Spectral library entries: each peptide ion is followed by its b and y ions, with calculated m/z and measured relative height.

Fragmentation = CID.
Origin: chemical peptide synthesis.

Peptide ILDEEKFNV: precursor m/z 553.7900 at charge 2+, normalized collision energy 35
227.1754[253] b2
232.1292[35] y2
254.1499[1] y4++
342.2024[92] b3
379.1976[28] y3
383.1925[1] y6++
438.2291[5] b7++
440.7060[19] y7++
471.2449[66] b4
495.2505[272] b8++
497.2480[50] y8++
507.2926[76] y4
600.2875[111] b5
636.3351[110] y5
728.3825[34] b6
765.3777[120] y6
875.4509[89] b7
880.4047[999] y7
989.4938[81] b8
993.4888[67] y8

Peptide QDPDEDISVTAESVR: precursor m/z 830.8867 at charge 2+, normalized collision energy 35
244.0928[26] b2
274.1874[15] y2
341.1456[11] b3
361.2194[138] y3
381.2112[5] y7++
456.1725[31] b4
481.2693[11] y9++
490.2620[157] y4
561.2991[253] y5
585.2151[131] b5
603.3041[24] y11++
662.3468[803] y6
700.2421[121] b6
709.3439[999] y13++
761.4152[241] y7
766.8574[104] y14++
813.3261[528] b7
848.4472[850] y8
900.3582[56] b8
961.5313[292] y9
999.4266[129] b9
1076.5582[293] y10
1100.4742[54] b10
1171.5114[51] b11
1205.6008[91] y11
1300.5540[47] b12
1320.6278[12] y12
1387.5859[16] b13
1417.6805[342] y13
1486.6544[33] b14
1532.7075[12] y14

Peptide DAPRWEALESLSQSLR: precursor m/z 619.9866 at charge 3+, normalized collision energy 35
175.1190[9] y1
187.0713[5] b2
188.1212[1] y3++
252.1505[3] y4++
284.1241[6] b3
288.2030[121] y2
295.6665[14] y5++
352.2085[15] y6++
375.2350[216] y3
378.1772[8] b6++
395.7245[44] y7++
413.6957[48] b7++
440.2252[16] b4
460.2458[42] y8++
470.2378[255] b8++
503.2936[292] y4
516.7878[24] y9++
534.7591[291] b9++
552.3064[84] y10++
578.2751[266] b10++
590.3256[999] y5
626.3045[181] b5
634.8171[140] b11++
678.3331[234] b12++
703.4097[146] y6
709.8674[8] y12++
755.3471[48] b6
785.8784[351] b14++
787.9179[16] y13++
790.4418[236] y7
826.3842[118] b7
836.4443[65] y14++
842.4205[209] b15++
871.9628[4] y15++
919.4843[92] y8
939.4683[125] b8
1032.5684[7] y9
1068.5109[63] b9
1103.6055[6] y10
1155.5430[32] b10
1268.6270[10] b11
1355.6591[1] b12
1418.7274[1] y12

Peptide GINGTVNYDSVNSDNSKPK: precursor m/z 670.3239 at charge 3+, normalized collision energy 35
230.1499[1] y4++
244.1656[7] y2
285.1557[34] b3
287.1714[8] y5++
342.1772[15] b4
372.2605[2] y3
388.2009[5] y7++
443.2249[21] b5
445.2223[2] y8++
459.2926[3] y4
494.7565[5] y9++
538.2725[24] y10++
542.2933[19] b6
573.3355[9] y5
595.7860[16] y11++
656.3362[21] b7
677.3177[9] y12++
688.3624[5] y6
734.3392[193] y13++
775.3945[4] y7
783.8734[270] y14++
819.3995[7] b8
834.3972[123] y15++
862.9080[389] y16++
889.4374[5] y8
919.9294[999] y17++
931.9294[4] b18++
976.4714[1] y18++
988.5058[1] y9
1021.4585[2] b10
1075.5378[3] y10
1120.5270[1] b11
1436.6288[1] b14

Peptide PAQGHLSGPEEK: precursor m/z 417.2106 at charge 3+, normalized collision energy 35
147.1128[45] y1
169.0972[141] b2
246.1217[308] b5++
251.6290[7] y4++
276.1554[459] y2
280.1397[20] y5++
297.1557[89] b3
302.6637[285] b6++
323.6558[33] y6++
346.1797[126] b7++
354.1772[20] b4
374.6905[45] b8++
380.1978[215] y7++
405.1980[140] y3
423.2169[54] b9++
448.7273[33] y8++
477.2380[99] y9++
487.7382[999] b10++
491.2361[656] b5
502.2508[75] y4
541.2673[291] y10++
552.2595[166] b11++
559.2722[262] y5
576.7858[703] y11++
604.3202[56] b6
646.3043[678] y6
691.3522[46] b7
748.3737[50] b8
759.3883[135] y7
896.4472[8] y8
953.4687[6] y9
974.4690[13] b10

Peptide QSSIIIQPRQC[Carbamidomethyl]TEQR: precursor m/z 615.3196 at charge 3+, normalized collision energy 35
175.1190[1] y1
216.0979[21] b2
267.1375[11] y4++
303.1299[91] b3
303.1775[91] y2
347.1529[4] y5++
411.1822[4] y6++
416.2140[14] b4
432.2201[2] y3
489.2327[9] y7++
512.3009[296] b9++
529.2980[30] b5
533.2678[18] y4
537.7591[307] y8++
576.3302[23] b10++
601.7884[457] y9++
642.3821[7] b6
656.3455[6] b11++
658.3304[999] y10++
693.2985[2] y5
706.8694[3] b12++
714.8724[803] y11++
770.4407[9] b7
771.3907[66] b13++
771.4145[66] y12++
814.9305[412] y13++
821.3571[7] y6
835.4200[7] b14++
858.4465[48] y14++
867.4935[3] b8
977.4581[1] y7
1023.5945[4] b9
1074.5109[2] y8

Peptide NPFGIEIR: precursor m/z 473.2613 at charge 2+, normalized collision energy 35
175.1190[49] y1
212.1030[124] b2
265.6685[12] y4++
288.2030[328] y2
294.1792[4] y5++
359.1714[271] b3
367.7134[528] y6++
416.1928[935] b4
416.2398[935] y7++
417.2456[560] y3
529.2769[54] b5
530.3297[234] y4
587.3511[999] y5
658.3195[146] b6
734.4196[384] y6
771.4036[32] b7
831.4723[27] y7

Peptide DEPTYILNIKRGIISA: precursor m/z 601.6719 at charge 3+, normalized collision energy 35
177.0870[1] y2
245.0768[134] b2
290.1711[1] y3
342.1296[2] b3
372.7400[1] y7++
403.2551[1] y4
429.2820[1] y8++
443.1772[4] b4
460.2766[1] y5
486.3035[18] y9++
542.8455[27] y10++
594.3190[1] b10++
599.3875[1] y11++
606.2406[1] b5
616.3777[2] y6
672.3695[1] b11++
680.9192[55] y12++
719.3246[2] b6
731.4431[57] y13++
744.4727[2] y7
757.4223[1] b13++
779.9694[999] y14++
813.9643[5] b14++
832.4087[2] b7
844.4907[1] y15++
857.4803[5] b15++
857.5567[5] y8
971.5997[1] y9
1059.5356[1] b9

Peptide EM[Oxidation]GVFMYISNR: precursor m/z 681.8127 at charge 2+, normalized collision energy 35
277.0853[37] b2
289.1619[64] y2
326.6743[2] y5++
334.1067[12] b3
376.1939[579] y3
392.1945[6] y6++
433.1751[75] b4
465.7287[13] y7++
489.2780[470] y4
515.2629[7] y8++
580.2436[44] b5
617.2914[96] y10++
652.3413[695] y5
711.2841[52] b6
783.3818[477] y6
874.3474[55] b7
930.4502[999] y7
987.4315[87] b8
1029.5186[24] y8
1074.4635[15] b9
1086.5400[125] y9
1188.5063[18] b10
1233.5754[4] y10